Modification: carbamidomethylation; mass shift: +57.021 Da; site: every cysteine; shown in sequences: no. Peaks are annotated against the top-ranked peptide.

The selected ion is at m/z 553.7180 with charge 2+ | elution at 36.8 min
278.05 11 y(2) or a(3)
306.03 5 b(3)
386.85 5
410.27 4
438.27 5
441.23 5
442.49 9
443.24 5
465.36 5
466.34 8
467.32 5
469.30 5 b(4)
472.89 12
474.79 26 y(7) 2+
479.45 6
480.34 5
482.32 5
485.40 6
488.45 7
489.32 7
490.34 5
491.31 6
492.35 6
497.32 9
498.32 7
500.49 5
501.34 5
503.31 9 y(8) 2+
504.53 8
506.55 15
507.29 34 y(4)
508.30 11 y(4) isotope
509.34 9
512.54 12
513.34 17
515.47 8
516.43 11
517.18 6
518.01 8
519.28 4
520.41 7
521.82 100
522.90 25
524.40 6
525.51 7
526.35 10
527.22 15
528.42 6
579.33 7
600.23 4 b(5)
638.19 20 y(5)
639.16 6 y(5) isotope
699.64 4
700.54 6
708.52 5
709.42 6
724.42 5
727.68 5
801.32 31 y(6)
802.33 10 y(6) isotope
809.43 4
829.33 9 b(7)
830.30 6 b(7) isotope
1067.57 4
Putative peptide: TGM[+15.9949]YMNDMK, 99%
Modified residues: oxidation on M3
Molecular formula: C44H71N11O16S3
Calculated mass: 1105.4242 Da
Mass error: -2.5 ppm
Explained intensity: 29%
Cleavages seen: 6 of 8
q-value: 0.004
From protein: Probable cytosol aminopeptidase (pepA, Q600J3)
Protein's organism: Mesomycoplasma hyopneumoniae
Neutral mass: 1105.421 Da
Stretches of unproven order: N6-D7, M8-K9

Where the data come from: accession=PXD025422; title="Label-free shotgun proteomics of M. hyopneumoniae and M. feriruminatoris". The study's record names Mesomycoplasma hyopneumoniae 232 and Mycoplasma feriruminatoris. Sample conditions: strain: 232; material: cells; medium: Hayflick medium without glucose with 0.5% sodium pyruvate; time: 48 h growth. For digestion, trypsin was used. MS2 spectra: CID, acquired on LTQ Orbitrap Velos. Fragments were measured at unit resolution, so match them within 0.5 m/z.